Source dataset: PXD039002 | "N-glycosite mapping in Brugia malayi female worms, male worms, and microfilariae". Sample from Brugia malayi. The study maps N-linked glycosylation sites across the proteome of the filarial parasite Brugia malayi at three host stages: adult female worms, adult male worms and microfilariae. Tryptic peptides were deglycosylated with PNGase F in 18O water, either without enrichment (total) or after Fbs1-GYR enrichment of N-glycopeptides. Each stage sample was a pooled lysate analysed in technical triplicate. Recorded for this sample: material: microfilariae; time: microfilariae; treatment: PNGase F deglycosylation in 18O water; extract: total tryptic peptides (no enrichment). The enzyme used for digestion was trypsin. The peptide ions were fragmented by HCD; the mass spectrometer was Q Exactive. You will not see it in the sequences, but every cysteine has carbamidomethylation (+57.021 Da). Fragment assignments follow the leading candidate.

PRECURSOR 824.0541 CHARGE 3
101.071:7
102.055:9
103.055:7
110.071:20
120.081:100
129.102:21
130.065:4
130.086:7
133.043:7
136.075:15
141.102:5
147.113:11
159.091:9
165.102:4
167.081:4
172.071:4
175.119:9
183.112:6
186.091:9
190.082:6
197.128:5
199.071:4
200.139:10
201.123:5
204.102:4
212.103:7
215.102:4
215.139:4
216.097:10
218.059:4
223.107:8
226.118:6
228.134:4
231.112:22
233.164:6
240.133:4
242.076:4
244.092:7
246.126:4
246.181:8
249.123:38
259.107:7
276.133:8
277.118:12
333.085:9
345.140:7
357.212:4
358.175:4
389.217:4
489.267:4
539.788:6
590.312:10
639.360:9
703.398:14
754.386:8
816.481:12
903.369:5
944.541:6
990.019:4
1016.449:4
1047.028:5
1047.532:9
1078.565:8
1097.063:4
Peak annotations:
| m/z | ion |
|---|---|
| 175.119 | y1 |
| 639.360 | y5 |
| 754.386 | y6 |
| 1078.565 | y9 |
| 539.788 | y9^2 |
| 903.369 | b7 |
| 1016.449 | b8 |
| 201.123 | a2 |
| 101.071 | Imm-Q |
| 110.071 | Imm-H |
| 120.081 | Imm-F |
| 136.075 | Imm-Y |
Possible peptides: {"LDQHYMDIFNDPNIDGFFLR": "90%"}
Mods: none | Explained intensity: 33% | Backbone bonds with an ion: 6 of 19 | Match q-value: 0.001 | Stretches of unproven order: L1-D7, F9-D11, P12-I14, G16-L19